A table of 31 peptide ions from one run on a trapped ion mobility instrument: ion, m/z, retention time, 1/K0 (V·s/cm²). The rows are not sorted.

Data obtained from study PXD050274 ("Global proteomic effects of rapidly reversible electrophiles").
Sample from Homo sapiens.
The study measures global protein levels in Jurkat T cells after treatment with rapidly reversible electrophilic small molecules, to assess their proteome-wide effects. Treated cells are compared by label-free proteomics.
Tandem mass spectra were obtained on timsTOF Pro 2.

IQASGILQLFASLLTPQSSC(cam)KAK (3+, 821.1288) RT 56.6 min; 1/K0 = 1.056
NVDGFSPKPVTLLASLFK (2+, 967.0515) RT 48.4 min; 1/K0 = 1.185
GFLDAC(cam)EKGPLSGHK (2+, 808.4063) RT 26.3 min; 1/K0 = 1.076
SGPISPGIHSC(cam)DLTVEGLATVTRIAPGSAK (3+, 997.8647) RT 37.9 min; 1/K0 = 1.216
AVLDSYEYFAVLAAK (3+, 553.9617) RT 45.1 min; 1/K0 = 0.831
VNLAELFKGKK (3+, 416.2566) RT 30.2 min; 1/K0 = 0.718
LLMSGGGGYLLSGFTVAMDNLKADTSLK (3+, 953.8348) RT 52.3 min; 1/K0 = 1.188
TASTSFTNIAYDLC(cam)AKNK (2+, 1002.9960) RT 33.6 min; 1/K0 = 1.238
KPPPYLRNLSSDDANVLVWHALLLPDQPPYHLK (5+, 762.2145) RT 42.4 min; 1/K0 = 1.001
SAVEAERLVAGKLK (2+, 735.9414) RT 25.9 min; 1/K0 = 1.031
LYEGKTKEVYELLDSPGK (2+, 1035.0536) RT 30.6 min; 1/K0 = 1.207
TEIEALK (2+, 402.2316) RT 27.5 min; 1/K0 = 0.811
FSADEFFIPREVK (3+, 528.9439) RT 37.2 min; 1/K0 = 0.815
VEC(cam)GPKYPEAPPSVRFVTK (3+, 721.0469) RT 27.6 min; 1/K0 = 0.980
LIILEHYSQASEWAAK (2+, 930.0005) RT 34.1 min; 1/K0 = 1.166
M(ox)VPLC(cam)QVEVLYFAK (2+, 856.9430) RT 42.3 min; 1/K0 = 1.118
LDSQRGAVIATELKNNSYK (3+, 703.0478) RT 25.8 min; 1/K0 = 0.983
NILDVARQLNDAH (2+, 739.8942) RT 35.0 min; 1/K0 = 1.038
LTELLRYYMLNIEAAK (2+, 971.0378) RT 43.6 min; 1/K0 = 1.193
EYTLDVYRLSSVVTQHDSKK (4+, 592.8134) RT 33.7 min; 1/K0 = 0.831
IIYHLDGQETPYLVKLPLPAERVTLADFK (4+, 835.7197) RT 42.2 min; 1/K0 = 1.096
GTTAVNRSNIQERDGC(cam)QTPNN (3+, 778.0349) RT 16.9 min; 1/K0 = 0.868
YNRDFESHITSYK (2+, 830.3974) RT 22.4 min; 1/K0 = 1.056
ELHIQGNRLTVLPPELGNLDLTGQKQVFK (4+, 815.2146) RT 39.6 min; 1/K0 = 1.062
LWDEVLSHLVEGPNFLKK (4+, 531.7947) RT 45.4 min; 1/K0 = 0.818
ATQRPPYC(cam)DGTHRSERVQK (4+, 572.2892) RT 13.2 min; 1/K0 = 0.817
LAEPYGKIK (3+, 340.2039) RT 20.2 min; 1/K0 = 0.727
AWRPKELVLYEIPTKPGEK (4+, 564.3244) RT 31.1 min; 1/K0 = 0.854
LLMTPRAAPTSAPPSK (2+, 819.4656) RT 24.0 min; 1/K0 = 1.088
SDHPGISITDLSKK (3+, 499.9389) RT 24.9 min; 1/K0 = 0.823
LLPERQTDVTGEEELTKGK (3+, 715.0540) RT 23.8 min; 1/K0 = 0.976